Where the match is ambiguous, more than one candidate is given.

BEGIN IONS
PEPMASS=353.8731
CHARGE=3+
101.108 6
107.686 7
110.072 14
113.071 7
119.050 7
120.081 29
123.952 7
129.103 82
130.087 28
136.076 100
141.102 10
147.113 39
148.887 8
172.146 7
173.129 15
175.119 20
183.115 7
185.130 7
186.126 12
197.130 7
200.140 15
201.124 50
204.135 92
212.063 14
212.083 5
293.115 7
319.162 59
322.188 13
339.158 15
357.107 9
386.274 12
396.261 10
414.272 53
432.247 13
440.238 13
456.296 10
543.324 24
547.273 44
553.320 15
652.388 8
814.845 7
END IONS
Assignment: KATLVDIDGK
P(correct): 0.99
Chemical formula: C46H82N12O16
Monoisotopic mass: 1058.5972 Da
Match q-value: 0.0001
Species: Bacillus subtilis
Measured neutral mass: 1058.597 Da
Fragment annotation: 204.135 -> y2; 129.103 -> y1-H2O; 319.162 -> y3; 414.272 -> b4; 547.273 -> y5; 147.113 -> y1; 130.087 -> y1-NH3; 200.140 -> b2; 432.247 -> y4; 186.126 -> y2-H2O; 396.261 -> b4-H2O; 172.146 -> a2; 183.115 -> b2-NH3; 101.108 -> a1

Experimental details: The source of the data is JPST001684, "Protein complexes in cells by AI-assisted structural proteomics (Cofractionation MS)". Sample: Bacillus subtilis subsp. subtilis str. 168. Recorded for this sample: strain: 168. Digestion protease: trypsin. Spectra from Q Exactive.